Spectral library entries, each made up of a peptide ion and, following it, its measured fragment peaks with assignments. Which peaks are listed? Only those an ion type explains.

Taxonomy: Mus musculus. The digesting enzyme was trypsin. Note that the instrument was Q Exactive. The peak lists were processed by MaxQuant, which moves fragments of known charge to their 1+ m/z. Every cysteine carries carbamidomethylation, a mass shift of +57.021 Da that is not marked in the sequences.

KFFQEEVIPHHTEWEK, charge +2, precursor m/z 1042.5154
147.1128 6 y1
159.0918 6 imm W
207.1250 4 int. PH-CO
235.1195 18 int. PH
239.1144 7 int. HT
248.1766 3 a2
258.1083 6 int. QE
258.1631 4 b2-H2O
259.1460 5 b2-NH3
267.1501 11 int. FF-CO
276.1345 15 int. FQ
276.1587 4 y2
295.1458 6 int. FF
340.1542 3 int. EEV-H2O
358.1613 6 int. EEV
368.1567 8 int. HTE
372.1797 12 int. PHH
387.1524 14 int. QEE
405.1784 10 int. FQE
405.2297 7 b3-H2O
423.2404 5 b3
462.2360 18 y3
534.2202 10 int. FQEE
554.2372 6 int. HTEW
591.2791 8 y4
602.2715 13 int. PHHTE
663.3177 5 b5-NH3
680.3434 4 b5
692.3271 22 y5
788.3492 12 int. PHHTEW
792.3671 4 b6-NH3
809.3875 7 b6
811.3771 13 y6-H2O
829.3858 36 y6
880.4582 5 a7
908.4566 17 b7
966.4417 14 y7
1021.5424 20 b8
1045.4871 19 y8-H2O
1063.4962 100 y8
1176.5885 13 y9
1255.6425 4 b10
1275.6379 3 y10
1533.7358 14 y12
Conf.: 99%